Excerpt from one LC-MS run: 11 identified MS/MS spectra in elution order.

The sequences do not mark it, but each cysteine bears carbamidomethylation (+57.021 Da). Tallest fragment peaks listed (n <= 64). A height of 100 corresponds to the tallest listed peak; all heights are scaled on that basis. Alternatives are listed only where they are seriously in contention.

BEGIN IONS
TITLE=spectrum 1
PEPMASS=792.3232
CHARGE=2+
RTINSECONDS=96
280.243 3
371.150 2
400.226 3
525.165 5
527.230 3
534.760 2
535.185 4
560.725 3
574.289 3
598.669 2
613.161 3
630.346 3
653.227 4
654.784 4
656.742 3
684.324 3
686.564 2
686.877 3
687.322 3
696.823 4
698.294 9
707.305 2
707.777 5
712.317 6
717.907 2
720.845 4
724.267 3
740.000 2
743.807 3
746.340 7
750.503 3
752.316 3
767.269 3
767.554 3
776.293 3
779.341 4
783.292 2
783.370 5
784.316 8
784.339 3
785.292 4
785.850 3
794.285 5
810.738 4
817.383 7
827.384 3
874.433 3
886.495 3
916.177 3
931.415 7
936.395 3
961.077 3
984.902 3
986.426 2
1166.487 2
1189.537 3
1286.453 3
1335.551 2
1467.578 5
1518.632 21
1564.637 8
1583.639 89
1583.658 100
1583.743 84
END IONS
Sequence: TM[Oxidation]M[Oxidation]EQNADDVQNR (confidence 0.90)
Modifications: oxidation on M2 and oxidation on M3 | Elemental formula: C59H98N20O27S2 | Precursor error: -2.1 ppm | Intensity explained: 24%
Peaks accounted for:
m/z 746.34: y6
m/z 817.38: y7
m/z 931.42: y8
m/z 1335.55: y11
m/z 525.17: b4
m/z 653.23: b5
m/z 767.27: b6
m/z 1583.64: parent

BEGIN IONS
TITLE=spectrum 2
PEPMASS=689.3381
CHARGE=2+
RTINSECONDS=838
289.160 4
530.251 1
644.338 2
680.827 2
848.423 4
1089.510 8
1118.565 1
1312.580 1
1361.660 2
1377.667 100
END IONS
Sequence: VCNRPAYLDNR (confidence 0.90)
Modifications: only the fixed ones | Elemental formula: C57H92N20O18S | Precursor error: -0.2 ppm | Intensity explained: 96%
Peaks accounted for:
m/z 289.16: y2
m/z 848.42: y7
m/z 1118.57: y9
m/z 530.25: b4
m/z 1089.51: b9
m/z 680.83: parent-17^2+
m/z 1377.67: parent

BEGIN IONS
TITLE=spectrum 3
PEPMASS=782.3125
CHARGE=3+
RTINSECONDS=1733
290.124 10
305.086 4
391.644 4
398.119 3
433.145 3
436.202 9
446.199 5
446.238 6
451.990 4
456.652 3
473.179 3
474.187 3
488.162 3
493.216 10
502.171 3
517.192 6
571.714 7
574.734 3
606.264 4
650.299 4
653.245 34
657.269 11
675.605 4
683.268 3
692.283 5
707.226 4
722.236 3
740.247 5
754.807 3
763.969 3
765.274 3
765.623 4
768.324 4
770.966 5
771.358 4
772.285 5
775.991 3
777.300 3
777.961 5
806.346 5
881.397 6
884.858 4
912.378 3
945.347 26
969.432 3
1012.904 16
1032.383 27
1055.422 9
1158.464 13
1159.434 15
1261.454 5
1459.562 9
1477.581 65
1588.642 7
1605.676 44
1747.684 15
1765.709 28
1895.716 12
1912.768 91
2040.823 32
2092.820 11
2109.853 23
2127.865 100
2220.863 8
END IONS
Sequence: GCSQFCKPGYQSYECSCAR (confidence 0.99)
Modifications: only the fixed ones | Elemental formula: C95H141N29O33S4 | Precursor error: +1.2 ppm | Intensity explained: 76%
Peaks accounted for:
m/z 493.22: y4
m/z 653.25: y5
m/z 391.64: y6^2+
m/z 945.35: y7
m/z 473.18: y7^2+
m/z 1032.38: y8
m/z 1477.58: y12
m/z 1605.68: y13
m/z 1765.71: y14
m/z 1912.77: y15
m/z 2040.82: y16
m/z 2127.87: y17
m/z 305.09: b3
m/z 433.15: b4
m/z 740.25: b6
m/z 657.27: b11^2+
m/z 765.27: y6-17
m/z 571.71: y9-18^2+
m/z 1459.56: y12-18
m/z 1588.64: y13-17
m/z 1747.68: y14-18
m/z 1895.72: y15-17
m/z 2109.85: y17-18
m/z 1055.42: y17-18^2+
m/z 722.24: b6-18
m/z 474.19: b8-18^2+
m/z 692.28: b12-17^2+
m/z 436.20: int(FCK)
m/z 446.20: int(PGYQ)
m/z 446.24: int(KPGY)

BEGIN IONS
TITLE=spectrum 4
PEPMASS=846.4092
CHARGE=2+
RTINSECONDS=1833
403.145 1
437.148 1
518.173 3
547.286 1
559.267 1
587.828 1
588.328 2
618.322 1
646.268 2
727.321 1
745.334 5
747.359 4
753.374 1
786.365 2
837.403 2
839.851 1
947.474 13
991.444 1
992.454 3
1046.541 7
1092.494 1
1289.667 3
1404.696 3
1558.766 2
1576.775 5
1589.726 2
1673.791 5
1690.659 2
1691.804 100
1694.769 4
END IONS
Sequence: DATDDKVTVEAAEATR (confidence 0.99)
Modifications: none | Elemental formula: C68H114N20O30 | Precursor error: +1.7 ppm | Intensity explained: 87%
Peaks accounted for:
m/z 547.29: y5
m/z 618.32: y6
m/z 747.36: y7
m/z 947.47: y9
m/z 1046.54: y10
m/z 587.83: y11^2+
m/z 1289.67: y12
m/z 1404.70: y13
m/z 753.37: y14^2+
m/z 1576.78: y15
m/z 403.15: b4
m/z 518.17: b5
m/z 646.27: b6
m/z 745.33: b7
m/z 1558.77: y15-18
m/z 727.32: b7-18
m/z 837.40: parent-18^2+
m/z 1691.80: parent
m/z 588.33: y11^2+ isotope

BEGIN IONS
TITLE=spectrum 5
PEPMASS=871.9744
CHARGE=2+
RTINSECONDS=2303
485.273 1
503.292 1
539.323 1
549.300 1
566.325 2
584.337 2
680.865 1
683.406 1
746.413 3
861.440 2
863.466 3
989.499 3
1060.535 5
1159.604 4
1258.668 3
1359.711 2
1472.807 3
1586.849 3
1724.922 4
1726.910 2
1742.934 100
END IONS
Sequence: VGNLTVVAQDKDNLTR (confidence 0.99)
Modifications: none | Elemental formula: C73H127N23O26 | Precursor error: +1.1 ppm | Intensity explained: 94%
Peaks accounted for:
m/z 503.29: y4
m/z 746.41: y6
m/z 861.44: y7
m/z 989.50: y8
m/z 1060.54: y9
m/z 1159.60: y10
m/z 1258.67: y11
m/z 1359.71: y12
m/z 1472.81: y13
m/z 1586.85: y14
m/z 485.27: b5
m/z 584.34: b6
m/z 683.41: b7
m/z 566.33: b6-18
m/z 863.47: parent-17^2+
m/z 1742.93: parent

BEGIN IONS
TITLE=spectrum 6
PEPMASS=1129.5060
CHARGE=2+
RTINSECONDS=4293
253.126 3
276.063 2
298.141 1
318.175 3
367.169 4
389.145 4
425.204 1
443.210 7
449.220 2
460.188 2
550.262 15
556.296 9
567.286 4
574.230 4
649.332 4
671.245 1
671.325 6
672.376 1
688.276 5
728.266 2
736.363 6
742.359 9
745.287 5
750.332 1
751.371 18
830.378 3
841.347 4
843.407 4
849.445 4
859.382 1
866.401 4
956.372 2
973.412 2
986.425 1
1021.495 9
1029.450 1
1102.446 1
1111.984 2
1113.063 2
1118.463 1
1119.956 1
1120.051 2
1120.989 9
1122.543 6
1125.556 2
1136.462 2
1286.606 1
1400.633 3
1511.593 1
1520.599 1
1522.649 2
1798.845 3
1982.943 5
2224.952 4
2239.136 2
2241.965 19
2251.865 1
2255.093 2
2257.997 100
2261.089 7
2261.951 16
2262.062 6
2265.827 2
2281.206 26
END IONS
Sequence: DCLANNGLDYTGDLSVTMNGK (confidence 0.99)
Modifications: only the fixed ones | Elemental formula: C92H148N26O36S2 | Precursor error: -0.7 ppm | Intensity explained: 54%
Peaks accounted for:
m/z 318.18: y3
m/z 449.22: y4
m/z 550.26: y5
m/z 649.33: y6
m/z 736.36: y7
m/z 849.45: y8
m/z 1021.50: y10
m/z 1122.54: y11
m/z 1400.63: y13
m/z 1798.85: y17
m/z 1982.94: y19
m/z 276.06: b2
m/z 389.15: b3
m/z 460.19: b4
m/z 574.23: b5
m/z 688.28: b6
m/z 745.29: b7
m/z 973.41: b9
m/z 1136.46: b10
m/z 1522.65: b14
m/z 671.25: b6-17
m/z 728.27: b7-17
m/z 841.35: b8-17
m/z 956.37: b9-17
m/z 1118.46: b10-18
m/z 1120.99: parent-17^2+
m/z 2258.00: parent

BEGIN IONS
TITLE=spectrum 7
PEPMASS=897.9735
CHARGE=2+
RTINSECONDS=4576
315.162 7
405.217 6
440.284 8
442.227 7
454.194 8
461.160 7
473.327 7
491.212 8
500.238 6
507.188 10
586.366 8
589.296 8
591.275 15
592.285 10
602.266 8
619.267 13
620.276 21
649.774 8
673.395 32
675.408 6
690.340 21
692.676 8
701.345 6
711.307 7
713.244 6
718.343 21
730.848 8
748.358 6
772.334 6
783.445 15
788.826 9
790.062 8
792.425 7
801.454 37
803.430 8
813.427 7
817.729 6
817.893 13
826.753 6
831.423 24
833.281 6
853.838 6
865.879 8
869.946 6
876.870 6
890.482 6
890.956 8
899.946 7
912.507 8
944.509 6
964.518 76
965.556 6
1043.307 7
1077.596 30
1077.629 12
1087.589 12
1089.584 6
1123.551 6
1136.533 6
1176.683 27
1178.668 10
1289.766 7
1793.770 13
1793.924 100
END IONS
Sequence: FEDGGLVLYQSNAILR (confidence 0.90)
Modifications: none | Elemental formula: C81H127N21O25 | Precursor error: +0.7 ppm | Intensity explained: 42%
Peaks accounted for:
m/z 586.37: y5
m/z 673.40: y6
m/z 801.45: y7
m/z 964.52: y8
m/z 1077.60: y9
m/z 1176.68: y10
m/z 1289.77: y11
m/z 619.27: b6
m/z 718.34: b7
m/z 831.42: b8
m/z 783.45: y7-18
m/z 813.43: b8-18
m/z 591.28: a6
m/z 690.34: a7
m/z 803.43: a8

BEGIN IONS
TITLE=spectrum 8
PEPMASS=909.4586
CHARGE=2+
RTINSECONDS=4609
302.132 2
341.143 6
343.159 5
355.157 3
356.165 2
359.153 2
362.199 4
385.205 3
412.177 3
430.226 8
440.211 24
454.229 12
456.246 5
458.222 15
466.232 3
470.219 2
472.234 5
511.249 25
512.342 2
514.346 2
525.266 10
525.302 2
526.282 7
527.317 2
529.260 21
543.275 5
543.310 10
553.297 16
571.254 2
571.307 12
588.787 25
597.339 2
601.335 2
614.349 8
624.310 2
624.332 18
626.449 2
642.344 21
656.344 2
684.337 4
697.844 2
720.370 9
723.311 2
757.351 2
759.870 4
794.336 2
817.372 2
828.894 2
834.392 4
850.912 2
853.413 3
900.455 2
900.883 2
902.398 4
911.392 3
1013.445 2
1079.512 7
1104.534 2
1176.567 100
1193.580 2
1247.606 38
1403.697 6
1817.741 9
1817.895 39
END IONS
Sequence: ISVDGVAPPFDNIMSQK (confidence 0.99)
Modifications: none | Elemental formula: C80H128N20O26S | Precursor error: -0.2 ppm | Intensity explained: 63%
Peaks accounted for:
m/z 362.20: y3
m/z 720.37: y6
m/z 1079.51: y9
m/z 1176.57: y10
m/z 588.79: y10^2+
m/z 1247.61: y11
m/z 624.31: y11^2+
m/z 1403.70: y13
m/z 759.87: y14^2+
m/z 472.23: b5
m/z 571.31: b6
m/z 642.34: b7
m/z 454.23: b5-18
m/z 553.30: b6-18
m/z 624.33: b7-18
m/z 543.31: a6
m/z 614.35: a7
m/z 900.46: parent-18^2+
m/z 1817.90: parent
m/z 302.13: int(SVD)
m/z 343.16: int(DNI)
m/z 359.15: int(SVDG)
m/z 684.34: int(PPFDNI)

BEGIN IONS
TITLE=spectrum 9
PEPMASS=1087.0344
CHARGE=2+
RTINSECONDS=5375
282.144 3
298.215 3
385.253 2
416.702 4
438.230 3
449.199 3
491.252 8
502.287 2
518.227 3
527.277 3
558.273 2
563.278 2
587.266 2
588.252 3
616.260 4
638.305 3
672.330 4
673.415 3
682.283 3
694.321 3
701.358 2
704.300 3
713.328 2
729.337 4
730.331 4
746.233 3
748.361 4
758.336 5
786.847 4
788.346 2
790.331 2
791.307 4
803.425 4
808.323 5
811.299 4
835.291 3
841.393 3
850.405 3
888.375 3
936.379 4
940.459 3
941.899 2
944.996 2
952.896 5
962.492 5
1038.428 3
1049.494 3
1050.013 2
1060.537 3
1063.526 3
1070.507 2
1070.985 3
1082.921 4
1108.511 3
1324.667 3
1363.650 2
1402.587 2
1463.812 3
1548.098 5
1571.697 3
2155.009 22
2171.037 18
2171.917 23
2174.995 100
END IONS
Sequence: DGLYSWSSTLTLTGQEWTK (confidence 0.90)
Modifications: none | Elemental formula: C98H145N23O33 | Precursor error: +7.7 ppm | Intensity explained: 7%
Peaks accounted for:
m/z 563.28: y4
m/z 748.36: y6
m/z 962.49: y8
m/z 1063.53: y9
m/z 449.20: b4
m/z 518.23: b5-18
m/z 704.30: b6-18

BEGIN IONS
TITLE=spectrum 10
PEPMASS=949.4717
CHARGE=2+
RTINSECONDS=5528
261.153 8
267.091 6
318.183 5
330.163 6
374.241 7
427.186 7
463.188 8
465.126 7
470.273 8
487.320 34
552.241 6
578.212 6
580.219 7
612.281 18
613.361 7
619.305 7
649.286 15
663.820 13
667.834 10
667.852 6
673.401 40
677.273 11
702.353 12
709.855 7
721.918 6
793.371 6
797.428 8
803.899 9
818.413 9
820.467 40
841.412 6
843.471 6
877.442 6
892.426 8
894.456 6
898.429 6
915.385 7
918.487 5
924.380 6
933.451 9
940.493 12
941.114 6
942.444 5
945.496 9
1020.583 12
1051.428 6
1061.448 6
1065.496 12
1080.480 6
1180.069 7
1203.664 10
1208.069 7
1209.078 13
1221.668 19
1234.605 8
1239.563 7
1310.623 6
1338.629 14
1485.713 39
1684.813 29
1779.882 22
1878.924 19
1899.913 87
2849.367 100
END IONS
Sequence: VDSDM[Oxidation]LSNSIFWLINK (confidence 0.90)
Modifications: oxidation on M5 | Elemental formula: C85H132N20O27S | Precursor error: -0.2 ppm | Intensity explained: 24%
Peaks accounted for:
m/z 261.15: y2
m/z 374.24: y3
m/z 487.32: y4
m/z 673.40: y5
m/z 820.47: y6
m/z 1020.58: y8
m/z 1221.67: y10
m/z 677.27: b6
m/z 1203.66: y10-18
m/z 1061.45: b10-17
m/z 649.29: a6
m/z 465.13: int(DSDM[Oxidation])

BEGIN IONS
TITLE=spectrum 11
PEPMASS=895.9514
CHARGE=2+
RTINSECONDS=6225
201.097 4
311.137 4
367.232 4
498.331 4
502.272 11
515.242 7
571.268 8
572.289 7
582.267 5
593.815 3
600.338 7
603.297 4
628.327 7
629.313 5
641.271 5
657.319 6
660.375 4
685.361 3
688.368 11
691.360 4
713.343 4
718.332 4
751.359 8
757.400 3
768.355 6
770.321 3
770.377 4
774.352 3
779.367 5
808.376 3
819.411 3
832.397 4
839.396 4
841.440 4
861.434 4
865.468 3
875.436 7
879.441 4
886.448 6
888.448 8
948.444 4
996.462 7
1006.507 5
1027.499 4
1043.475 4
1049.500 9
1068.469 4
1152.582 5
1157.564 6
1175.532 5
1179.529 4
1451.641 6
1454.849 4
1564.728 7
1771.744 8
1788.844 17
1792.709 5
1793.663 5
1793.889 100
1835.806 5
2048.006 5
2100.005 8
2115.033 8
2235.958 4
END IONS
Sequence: IILSADETEMSVAQQR (confidence 0.90)
Modifications: none | Elemental formula: C74H127N21O28S | Precursor error: +0.1 ppm | Intensity explained: 14%
Peaks accounted for:
m/z 502.27: y4
m/z 688.37: y6
m/z 819.41: y7
m/z 948.44: y8
m/z 1049.50: y9
m/z 1451.64: y13
m/z 1564.73: y14
m/z 839.40: y15^2+
m/z 498.33: b5
m/z 774.35: y14-17^2+

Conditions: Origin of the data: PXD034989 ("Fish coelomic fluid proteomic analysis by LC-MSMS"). For digestion, trypsin was used. Acquired on timsTOF Pro.